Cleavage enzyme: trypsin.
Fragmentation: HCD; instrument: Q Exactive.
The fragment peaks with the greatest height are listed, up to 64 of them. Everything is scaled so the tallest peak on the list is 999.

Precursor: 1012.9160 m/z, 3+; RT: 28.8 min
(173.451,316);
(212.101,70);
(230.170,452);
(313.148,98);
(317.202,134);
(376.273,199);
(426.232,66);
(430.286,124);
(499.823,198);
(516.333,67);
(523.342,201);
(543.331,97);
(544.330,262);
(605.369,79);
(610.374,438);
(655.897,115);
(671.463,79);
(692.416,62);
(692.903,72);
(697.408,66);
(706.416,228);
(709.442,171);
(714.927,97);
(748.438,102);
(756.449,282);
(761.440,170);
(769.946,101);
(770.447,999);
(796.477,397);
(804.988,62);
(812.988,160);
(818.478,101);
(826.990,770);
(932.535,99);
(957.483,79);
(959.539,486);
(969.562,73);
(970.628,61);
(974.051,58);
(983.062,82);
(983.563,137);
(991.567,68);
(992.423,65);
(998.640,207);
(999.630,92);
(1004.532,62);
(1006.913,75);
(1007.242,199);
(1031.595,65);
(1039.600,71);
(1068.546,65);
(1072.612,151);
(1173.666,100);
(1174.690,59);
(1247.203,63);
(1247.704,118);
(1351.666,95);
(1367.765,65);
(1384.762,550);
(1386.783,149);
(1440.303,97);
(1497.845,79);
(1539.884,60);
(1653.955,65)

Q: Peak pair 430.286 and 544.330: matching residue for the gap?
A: With a residue mass of 114.043, asparagine (N) matches the gap of 114.044.

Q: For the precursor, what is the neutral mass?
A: Multiplying (m/z − 1.00728) by 3 gives a neutral mass of 3035.726 Da.

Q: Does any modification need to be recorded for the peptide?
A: Yes, it has a TMT 6/10/11-plex tag on the N-terminus, a TMT 6/10/11-plex tag on K5 and a TMT 6/10/11-plex tag on K21.

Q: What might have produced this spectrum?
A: (+229.16)-SLNPK(+229.16)PNTTQLPNTLYSVSFK(+229.16) (99%)

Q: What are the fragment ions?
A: 212.10 is int NP; 230.17 is tag ion; 313.15 is int PNT; 317.20 is b_1; 376.27 is y_1; 426.23 is int LPNT; 430.29 is b_2; 499.82 is b_5 2+; 516.33 is a_3; 523.34 is y_2; 544.33 is b_3; 605.37 is b_7 2+; 610.37 is y_3; 655.90 is b_8 2+; 692.42 is y_4-NH3; 697.41 is b_9-H2O 2+; 706.42 is b_9 2+; 709.44 is y_4; 761.44 is b_10-H2O 2+; 770.45 is b_10 2+; 796.48 is y_5; 818.48 is b_11-NH3 2+; 826.99 is b_11 2+; 932.54 is b_13 2+; 959.54 is y_6; 974.05 is b_14-H2O 2+; 983.06 is b_14 2+; 983.56 is b_14 2+ M+1; 998.64 is b_5; 1006.91 is precursor-H2O 3+; 1007.24 is precursor-NH3 3+; 1039.60 is b_15 2+; 1072.61 is y_7; 1173.67 is y_8; 1247.20 is y_18 2+; 1247.70 is y_18 2+ M+1; 1384.76 is y_10; 1497.85 is y_11; 1539.88 is b_10